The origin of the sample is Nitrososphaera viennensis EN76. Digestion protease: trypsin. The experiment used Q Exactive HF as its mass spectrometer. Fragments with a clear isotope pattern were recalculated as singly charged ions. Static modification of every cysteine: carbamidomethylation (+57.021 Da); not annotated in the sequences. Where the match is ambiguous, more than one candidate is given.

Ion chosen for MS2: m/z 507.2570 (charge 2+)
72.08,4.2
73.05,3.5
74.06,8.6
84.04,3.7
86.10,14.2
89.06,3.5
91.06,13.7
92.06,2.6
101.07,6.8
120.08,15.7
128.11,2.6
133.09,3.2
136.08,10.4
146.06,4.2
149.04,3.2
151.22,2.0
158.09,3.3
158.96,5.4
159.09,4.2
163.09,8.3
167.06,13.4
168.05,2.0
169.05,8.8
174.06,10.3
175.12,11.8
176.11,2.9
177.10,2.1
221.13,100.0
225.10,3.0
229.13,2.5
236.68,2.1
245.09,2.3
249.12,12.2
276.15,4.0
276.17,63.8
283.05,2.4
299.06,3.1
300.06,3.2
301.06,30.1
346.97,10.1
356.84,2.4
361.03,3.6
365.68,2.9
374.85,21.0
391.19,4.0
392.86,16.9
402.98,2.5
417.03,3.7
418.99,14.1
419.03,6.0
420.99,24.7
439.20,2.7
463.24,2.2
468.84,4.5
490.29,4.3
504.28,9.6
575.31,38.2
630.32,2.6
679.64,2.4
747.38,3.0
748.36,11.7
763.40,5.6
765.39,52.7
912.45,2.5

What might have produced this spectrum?
TFW[Trp->Kynurenin]ALDTR
Probability: 0.90

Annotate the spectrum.
a2	221.13
y2	276.17
y6	765.39
y5	575.31
Imm-F	120.08
Imm-L/I	86.10
b2	249.12
y1	175.12
y6-NH3	748.36
y4	504.28
a1	74.06
Imm-W	159.09
y3	391.19
y1-NH3	158.09
y6-H2O	747.38
b3	439.20
y7	912.45

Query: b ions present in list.
b2 and b3.

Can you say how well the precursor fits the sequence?
Calc. m/z 507.2562, error +1.6 ppm.

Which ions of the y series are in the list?
y1, y2, y3, y4, y5, y6 and y7.